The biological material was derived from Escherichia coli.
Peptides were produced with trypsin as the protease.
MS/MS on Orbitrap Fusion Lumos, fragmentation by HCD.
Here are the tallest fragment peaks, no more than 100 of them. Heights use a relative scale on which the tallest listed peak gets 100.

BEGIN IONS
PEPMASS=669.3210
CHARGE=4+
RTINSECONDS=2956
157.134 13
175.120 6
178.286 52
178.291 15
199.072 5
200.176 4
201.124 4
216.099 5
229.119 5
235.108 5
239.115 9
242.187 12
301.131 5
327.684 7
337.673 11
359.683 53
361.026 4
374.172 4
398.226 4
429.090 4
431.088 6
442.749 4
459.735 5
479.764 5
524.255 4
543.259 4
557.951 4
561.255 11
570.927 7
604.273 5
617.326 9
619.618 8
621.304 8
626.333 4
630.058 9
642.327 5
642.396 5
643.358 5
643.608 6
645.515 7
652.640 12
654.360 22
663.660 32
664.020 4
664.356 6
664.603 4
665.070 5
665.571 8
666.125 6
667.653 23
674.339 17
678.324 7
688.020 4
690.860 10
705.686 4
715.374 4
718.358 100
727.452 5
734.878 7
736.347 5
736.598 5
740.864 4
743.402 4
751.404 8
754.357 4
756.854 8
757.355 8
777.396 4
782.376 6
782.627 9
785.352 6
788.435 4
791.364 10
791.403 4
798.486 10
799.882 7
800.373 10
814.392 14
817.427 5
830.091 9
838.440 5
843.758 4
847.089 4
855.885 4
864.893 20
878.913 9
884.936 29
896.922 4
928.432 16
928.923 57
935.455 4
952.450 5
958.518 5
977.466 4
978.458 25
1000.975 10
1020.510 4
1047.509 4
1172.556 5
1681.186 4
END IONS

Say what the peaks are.
- y5, 642.396
- y7, 798.486
- y8, 958.518
- y8²⁺, 479.764
- y11²⁺, 617.326
- y12²⁺, 690.860
- y14²⁺, 814.392
- y14³⁺, 543.259
- y15²⁺, 878.913
- y16²⁺, 952.450
- y17²⁺, 1000.975
- y17³⁺, 667.653
- b5, 561.255
- b6, 674.339
- b6²⁺, 337.673
- b8²⁺, 459.735
- b9, 1047.509
- b9²⁺, 524.255
- b10²⁺, 604.273
- b14²⁺, 785.352
- b21³⁺, 800.373
- parent-NH3⁴⁺, 665.070

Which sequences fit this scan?
SAHQHLPFEC[Carbamidomethyl]SFGAFC[Carbamidomethyl]GVLRPEK, probable, 90%

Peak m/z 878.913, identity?
m/z 878.913, ion y15²⁺, the last 15 residues (ECSFGAFCGVLRPEK), charge 2+.

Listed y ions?
y5, y7, y8, y11, y12, y14, y15, y16 and y17.

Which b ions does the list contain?
b5, b6, b8, b9, b10, b14 and b21.

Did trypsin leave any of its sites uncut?
No missed cleavages.